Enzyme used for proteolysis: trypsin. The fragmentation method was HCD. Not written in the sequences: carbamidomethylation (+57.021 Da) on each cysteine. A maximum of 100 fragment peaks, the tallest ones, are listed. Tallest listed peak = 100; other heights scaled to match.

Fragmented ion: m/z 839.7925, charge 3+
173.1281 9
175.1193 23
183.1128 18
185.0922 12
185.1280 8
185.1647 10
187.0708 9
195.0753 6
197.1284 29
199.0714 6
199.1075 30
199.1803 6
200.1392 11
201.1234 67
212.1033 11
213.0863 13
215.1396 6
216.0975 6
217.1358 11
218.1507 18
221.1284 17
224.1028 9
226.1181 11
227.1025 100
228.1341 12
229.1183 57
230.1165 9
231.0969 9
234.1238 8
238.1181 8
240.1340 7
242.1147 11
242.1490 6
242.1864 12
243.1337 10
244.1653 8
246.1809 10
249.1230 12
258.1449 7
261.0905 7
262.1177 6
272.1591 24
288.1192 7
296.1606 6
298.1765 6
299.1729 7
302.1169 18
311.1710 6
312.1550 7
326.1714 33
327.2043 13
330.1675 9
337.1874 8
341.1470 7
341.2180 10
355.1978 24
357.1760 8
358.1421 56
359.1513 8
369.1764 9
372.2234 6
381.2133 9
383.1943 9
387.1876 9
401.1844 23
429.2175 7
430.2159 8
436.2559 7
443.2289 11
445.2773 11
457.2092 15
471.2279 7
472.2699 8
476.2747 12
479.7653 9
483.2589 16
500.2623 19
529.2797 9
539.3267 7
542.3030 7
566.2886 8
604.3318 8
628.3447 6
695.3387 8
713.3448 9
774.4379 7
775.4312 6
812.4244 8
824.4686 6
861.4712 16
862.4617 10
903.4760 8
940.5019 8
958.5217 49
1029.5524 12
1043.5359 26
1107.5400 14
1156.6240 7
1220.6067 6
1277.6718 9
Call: VETGIIKPGM[Oxidation]VVTFAPSGLQTEVK (very high)
Matched intensity: 34% | Backbone bonds with an ion: 11 of 23 | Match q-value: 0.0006 | Precursor neutral mass: 2516.356 Da | Order not shown by the fragments: V1-E2, I5-V12, T13-F14, G18-L19, T21-E22, V23-K24
Matched peaks: a2 = 201.1234, b2 = 229.1183, y9 = 958.5217, int TGI = 272.1591, int PSGL = 355.1978, int PGM[Oxidation]V = 401.1844, int PGM[Oxidation] = 302.1169, y8 = 861.4712, int PSGLQ = 483.2589, y4 = 476.2747, y10 = 1029.5524, int PSG = 242.1147, y2 = 246.1809, int PSG-H2O = 224.1028, y9 2+ = 479.7653, b4 = 387.1876, b3 = 330.1675, b4-H2O = 369.1764, y12 = 1277.6718, y5 = 604.3318, int KPGM[Oxidation] = 430.2159, y9-H2O = 940.5019, b3-H2O = 312.1550, int GLQ = 299.1729, y7 = 774.4379, int SGL = 258.1449, int SGL-H2O = 240.1340, int ETG = 288.1192
Apparently also in the isolation window: VPEMIGM[Oxidation]SELENLAK/2 at m/z 838.91, with b2 = 197.1284, y2 = 218.1507, b3 = 326.1714, y4 = 445.2773, b4 = 457.2092, y8 = 903.4760, y10 = 1107.5400